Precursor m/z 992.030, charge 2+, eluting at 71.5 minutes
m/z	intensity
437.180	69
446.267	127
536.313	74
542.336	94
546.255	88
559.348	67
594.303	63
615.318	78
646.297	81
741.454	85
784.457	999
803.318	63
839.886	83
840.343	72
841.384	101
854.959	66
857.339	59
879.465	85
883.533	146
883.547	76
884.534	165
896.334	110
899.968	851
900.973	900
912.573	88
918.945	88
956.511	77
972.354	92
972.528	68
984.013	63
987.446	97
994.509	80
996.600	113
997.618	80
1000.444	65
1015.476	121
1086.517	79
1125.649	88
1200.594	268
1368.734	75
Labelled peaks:
y7: 784.457
y15^2: 899.968
y8 M+1: 884.534
y8: 883.533
y4: 446.267
y9: 996.600
b7-NH3: 841.384
b8: 987.446
y10: 1125.649
b5: 615.318
y16^2: 956.511
y12: 1368.734
y5: 559.348
b14^2: 854.959
Putative peptide: ALPFWNEEIVPQIK[+43.0058]AGK - likely

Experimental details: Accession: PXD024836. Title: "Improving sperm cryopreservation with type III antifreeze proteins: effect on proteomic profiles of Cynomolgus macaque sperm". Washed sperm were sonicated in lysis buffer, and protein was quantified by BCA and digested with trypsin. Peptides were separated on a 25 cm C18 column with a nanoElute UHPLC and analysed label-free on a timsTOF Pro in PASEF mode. Conditions of this sample: organism: Macaca fascicularis; material: sperm. Protease: trypsin. Acquisition instrument: timsTOF Pro.